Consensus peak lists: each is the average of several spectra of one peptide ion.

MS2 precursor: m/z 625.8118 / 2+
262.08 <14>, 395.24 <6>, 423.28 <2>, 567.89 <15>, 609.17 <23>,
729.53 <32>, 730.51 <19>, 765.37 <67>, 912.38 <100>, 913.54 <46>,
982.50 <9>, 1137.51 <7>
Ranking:
1) IPQFAW(ox)ETSR (fairly high, 90%)
Explained intensity: 69%
Backbone bonds with an ion: 4 of 9
Protein match: Aquaglyceroporin (AQP, Q8II36)
Organism: Plasmodium falciparum
Residues whose order the peaks leave open: P2-Q3, A5-T8, S9-R10
Interpreted peaks:
- y2+, 262.08
- y6+, 765.37
- y7+, 912.38
- y7+ M+1, 913.54
- y9+, 1137.51

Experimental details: Species sampled: Plasmodium falciparum. MS2 fragmentation method: CID. Fragment masses are of low resolution, good to about 0.5 m/z.